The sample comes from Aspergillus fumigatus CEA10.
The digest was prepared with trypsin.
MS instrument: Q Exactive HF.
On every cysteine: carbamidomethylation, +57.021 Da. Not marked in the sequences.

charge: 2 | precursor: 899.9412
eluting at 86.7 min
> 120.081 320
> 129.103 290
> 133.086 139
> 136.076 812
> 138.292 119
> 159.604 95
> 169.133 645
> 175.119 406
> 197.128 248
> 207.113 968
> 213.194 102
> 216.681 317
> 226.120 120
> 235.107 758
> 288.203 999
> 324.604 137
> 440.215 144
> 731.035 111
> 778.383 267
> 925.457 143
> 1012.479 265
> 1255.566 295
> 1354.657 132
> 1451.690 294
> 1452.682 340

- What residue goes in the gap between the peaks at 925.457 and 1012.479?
  Observed 87.022, residue mass 87.032, matched to serine (S).

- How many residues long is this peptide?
  16 residues in total.

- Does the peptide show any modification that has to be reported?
  Nope.

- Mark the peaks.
  Imm-F (120.08), Imm-Y (136.08), PV-CO internal (169.13), y1 (175.12), PV internal (197.13), a2 (207.11), b2 (235.11), y2 (288.20), PVNE internal (440.22), y7 (778.38), y8 (925.46), y9 (1012.48), y11 (1255.57), y13 (1451.69), y13 M+1 (1452.68)

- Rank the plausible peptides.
  AYLPVNESFGFNGDLR (0.99)